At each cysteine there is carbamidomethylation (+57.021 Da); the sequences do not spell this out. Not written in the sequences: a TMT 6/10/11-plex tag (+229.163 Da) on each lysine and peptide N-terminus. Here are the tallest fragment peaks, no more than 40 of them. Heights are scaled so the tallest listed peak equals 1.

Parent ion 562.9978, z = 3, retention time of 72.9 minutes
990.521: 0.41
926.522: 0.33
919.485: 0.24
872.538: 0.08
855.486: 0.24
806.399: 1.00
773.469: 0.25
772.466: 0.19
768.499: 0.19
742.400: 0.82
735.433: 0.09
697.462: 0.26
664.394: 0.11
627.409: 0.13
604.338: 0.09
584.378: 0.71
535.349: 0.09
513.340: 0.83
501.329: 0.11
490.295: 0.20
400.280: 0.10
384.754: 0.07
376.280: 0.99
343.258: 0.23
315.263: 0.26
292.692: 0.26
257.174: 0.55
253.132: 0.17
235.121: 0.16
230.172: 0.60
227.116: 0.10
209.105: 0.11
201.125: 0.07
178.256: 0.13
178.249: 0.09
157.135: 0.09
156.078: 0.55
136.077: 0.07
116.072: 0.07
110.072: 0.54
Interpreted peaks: {"y1": 376.28, "y2": 513.34, "y2 2+": 257.17, "y3": 584.38, "y3 2+": 292.69, "y4": 697.46, "y5": 768.50, "y5 2+": 384.75, "b1": 343.26, "b2": 490.30, "b3": 604.34, "b5": 806.40, "b6": 919.49, "b7": 990.52, "b5-CH4SO": 742.40, "b6-CH4SO": 855.49, "b7-CH4SO": 926.52, "a1": 315.26, "int AH": 209.11, "immonium H": 110.07, "tag ion": 230.17}
Shortlist:
1) IM[Oxidation]NSDIAIAHK 99%
Formula: C68[13C]8H129N17[15N]2O21S
Monoisotopic mass: 1685.9540 Da
Precursor error: +10.4 ppm
Explained intensity: 77%
Backbone bonds with an ion: 9 of 10
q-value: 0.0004
From protein: Glycosyl transferase family 2 (Dhaf_0888, B8FX65)
Position in protein: 159-169
Organism: Desulfitobacterium hafniense
Precursor neutral mass: 1685.972 Da
Peptide ends: one end was not made by the enzyme
Residues the ladder does not order: S4-D5

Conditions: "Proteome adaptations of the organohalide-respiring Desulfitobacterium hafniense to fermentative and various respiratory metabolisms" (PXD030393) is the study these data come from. The sample was sourced from Desulfitobacterium hafniense DCB-2. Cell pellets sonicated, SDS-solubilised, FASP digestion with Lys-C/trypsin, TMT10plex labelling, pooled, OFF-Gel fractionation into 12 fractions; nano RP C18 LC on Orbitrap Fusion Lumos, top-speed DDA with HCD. Sample details: strain: DCB-2; material: cells; extract: OFF-Gel peptide fraction; fraction: 10. Peptides were generated by digestion with trypsin. Which instrument and fragmentation? Orbitrap Fusion Lumos and HCD.